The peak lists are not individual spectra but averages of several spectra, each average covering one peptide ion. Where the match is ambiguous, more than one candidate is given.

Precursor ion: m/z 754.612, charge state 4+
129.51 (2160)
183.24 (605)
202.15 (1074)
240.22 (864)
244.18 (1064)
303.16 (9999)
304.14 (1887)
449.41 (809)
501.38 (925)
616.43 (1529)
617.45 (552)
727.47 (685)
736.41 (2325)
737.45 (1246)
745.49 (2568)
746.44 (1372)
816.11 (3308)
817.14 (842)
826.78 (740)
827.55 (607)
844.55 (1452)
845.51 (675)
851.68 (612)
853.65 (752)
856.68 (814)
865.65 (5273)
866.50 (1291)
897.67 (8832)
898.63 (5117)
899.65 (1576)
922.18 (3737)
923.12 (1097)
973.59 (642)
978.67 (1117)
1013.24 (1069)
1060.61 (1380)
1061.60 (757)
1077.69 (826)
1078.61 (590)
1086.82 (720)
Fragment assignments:
  244.18 y2
  501.38 y4
  745.49 y6
  844.55 y7
  973.59 y8
  1060.61 y9
  826.78 y14++
  853.65 y23+++
  816.11 b15++
  865.65 b16++
  922.18 b17++
  1086.82 b20++
  727.47 y6-H2O
  240.22 b2-H2O
  856.68 b16-H2O++
  1013.24 b19-H2O++
  1077.69 b20-H2O++
  616.43 y5 or b6
  978.67 b18++ or b10
  746.44 y6 13C
  845.51 y7 13C
  1061.60 y9 13C
Peptide call: KEEASASTSSEEQHEVILSEVEDEKPK
Confidence in the match: confident
Molecular formula: C125H203N33O53
Calculated mass: 3014.4204 Da
Intensity explained: 44%
Backbone bonds with an ion: 11 of 26
Stretches of unproven order: K1-A4, S5-Q13, H14-E15, E22-D23, E24-K25, P26-K27

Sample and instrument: Organism of origin: Zea mays. The technique used to fragment the peptides was HCD. Fragment masses are of low resolution, good to about 0.5 m/z.